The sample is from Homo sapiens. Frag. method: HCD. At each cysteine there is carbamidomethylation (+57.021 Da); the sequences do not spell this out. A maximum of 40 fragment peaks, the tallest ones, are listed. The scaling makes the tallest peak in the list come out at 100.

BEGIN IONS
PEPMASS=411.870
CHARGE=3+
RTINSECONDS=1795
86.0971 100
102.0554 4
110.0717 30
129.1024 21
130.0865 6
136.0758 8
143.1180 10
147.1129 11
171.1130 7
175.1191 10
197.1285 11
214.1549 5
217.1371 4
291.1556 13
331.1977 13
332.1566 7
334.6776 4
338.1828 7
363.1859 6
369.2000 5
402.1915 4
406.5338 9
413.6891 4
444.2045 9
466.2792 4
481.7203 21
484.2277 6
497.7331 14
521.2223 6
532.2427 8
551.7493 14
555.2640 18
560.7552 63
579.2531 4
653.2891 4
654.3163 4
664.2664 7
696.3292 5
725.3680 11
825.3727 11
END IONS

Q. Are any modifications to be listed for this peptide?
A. The answer is no.

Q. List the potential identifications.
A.
1. IGTHEDDKYR (secure, 99%)

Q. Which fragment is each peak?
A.
y1	175.1191
y2	338.1828
y3	466.2792
y4²⁺	291.1556
y5	696.3292
y6	825.3727
y7²⁺	481.7203
y8²⁺	532.2427
y9²⁺	560.7552
b2	171.1130
b6	653.2891
y9-H2O²⁺	551.7493
a2	143.1180
immonium L/I	86.0971
immonium E	102.0554
immonium H	110.0717
immonium Y	136.0758

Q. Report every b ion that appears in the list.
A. b2 and b6.

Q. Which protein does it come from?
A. Inosine-5'-monophosphate dehydrogenase 2 (IMPDH2, P12268), residues 250 to 259.